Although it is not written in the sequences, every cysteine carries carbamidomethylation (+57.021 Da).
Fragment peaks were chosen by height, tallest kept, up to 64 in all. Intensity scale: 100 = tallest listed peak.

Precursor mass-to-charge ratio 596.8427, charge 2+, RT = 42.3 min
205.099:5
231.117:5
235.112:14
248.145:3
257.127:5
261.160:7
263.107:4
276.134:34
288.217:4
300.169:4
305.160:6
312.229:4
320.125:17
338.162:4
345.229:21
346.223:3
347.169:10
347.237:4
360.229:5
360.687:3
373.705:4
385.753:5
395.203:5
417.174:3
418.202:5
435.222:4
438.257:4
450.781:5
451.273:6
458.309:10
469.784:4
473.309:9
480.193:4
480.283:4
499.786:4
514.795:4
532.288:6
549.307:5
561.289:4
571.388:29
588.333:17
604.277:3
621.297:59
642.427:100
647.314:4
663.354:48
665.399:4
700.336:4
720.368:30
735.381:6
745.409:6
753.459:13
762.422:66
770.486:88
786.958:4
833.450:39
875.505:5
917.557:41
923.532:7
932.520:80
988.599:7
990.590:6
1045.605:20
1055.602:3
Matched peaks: 345.229 y_3, 458.309 y_4, 571.388 y_5, 642.427 y_6, 770.486 y_7, 385.753 y_7++, 917.557 y_8, 988.599 y_9, 1045.605 y_10, 205.099 b_2, 276.134 b_3, 735.381 b_7, 753.459 y_7-NH3, 514.795 y_10-NH3++, 604.277 b_6-H2O, 588.333 precursor-NH3++, 347.169 int(AFQ)
Shortlist:
1) FGAFQALIGIR: 0.99
Theoretical neutral mass: 1191.6764 Da
Matched intensity: 44%
Cleavages seen: 8 of 10
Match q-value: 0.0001
Source protein: TonB-dependent siderophore receptor (NU08_4178, A0A444VT10)
Measured neutral mass: 1191.671 Da
Residues the ladder does not order: G9-R11
Further peaks fit a co-eluting peptide: FIVLVPFSDR (2+, m/z 596.84): 261.160 b_2, 360.229 b_3, 473.309 b_4, 621.297 y_5, 720.368 y_6, 833.450 y_7, 932.520 y_8

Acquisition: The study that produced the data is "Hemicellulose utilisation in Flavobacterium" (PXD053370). Derived from Flavobacterium sp. F52. Sample details: material: whole cells; medium: minimal A medium with glucose. Digestion of the proteins employed trypsin. Measurements were performed with Orbitrap Fusion as the instrument.